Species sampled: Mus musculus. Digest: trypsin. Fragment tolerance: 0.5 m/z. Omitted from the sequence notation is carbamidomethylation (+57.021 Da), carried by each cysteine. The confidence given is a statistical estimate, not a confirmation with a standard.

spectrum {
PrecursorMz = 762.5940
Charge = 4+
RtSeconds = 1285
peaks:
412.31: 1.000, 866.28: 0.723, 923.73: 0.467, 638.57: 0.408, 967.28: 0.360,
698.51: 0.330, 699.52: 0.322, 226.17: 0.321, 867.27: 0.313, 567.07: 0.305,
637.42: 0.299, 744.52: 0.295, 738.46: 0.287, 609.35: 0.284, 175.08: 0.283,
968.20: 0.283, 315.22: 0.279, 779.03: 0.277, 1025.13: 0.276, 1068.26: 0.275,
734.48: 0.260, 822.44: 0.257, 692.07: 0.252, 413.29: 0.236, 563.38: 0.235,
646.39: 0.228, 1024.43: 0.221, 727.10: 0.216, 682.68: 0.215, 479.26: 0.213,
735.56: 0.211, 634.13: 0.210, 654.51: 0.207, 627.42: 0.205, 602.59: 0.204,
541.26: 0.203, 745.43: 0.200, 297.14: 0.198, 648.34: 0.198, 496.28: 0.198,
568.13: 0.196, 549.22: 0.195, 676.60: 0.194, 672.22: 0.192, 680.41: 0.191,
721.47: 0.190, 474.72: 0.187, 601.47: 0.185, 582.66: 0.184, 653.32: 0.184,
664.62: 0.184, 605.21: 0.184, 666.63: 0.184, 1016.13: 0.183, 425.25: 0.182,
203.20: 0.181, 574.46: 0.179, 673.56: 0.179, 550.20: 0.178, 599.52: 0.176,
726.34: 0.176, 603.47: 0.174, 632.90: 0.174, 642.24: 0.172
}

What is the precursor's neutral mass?
Subtract 1.00728 from the m/z and multiply the result by 4: 3046.347 Da.

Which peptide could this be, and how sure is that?
  QAPQAAGDSSSDSDSSSSEEEEKTPKPPAK (0.99)

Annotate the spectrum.
y3 (315.22), y4 (412.31), y6 (637.42), y7 (738.46), y11++ (627.42), y12++ (692.07), y14++ (779.03), y15++ (822.44), y16++ (866.28), y17++ (923.73), y18++ (967.28), y19++ (1024.43), y20++ (1068.26), b3 (297.14), b4 (425.25), b5 (496.28), y7-NH3 (721.47), b5-NH3 (479.26), y4 isotope (413.29)

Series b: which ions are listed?
b3, b4 and b5.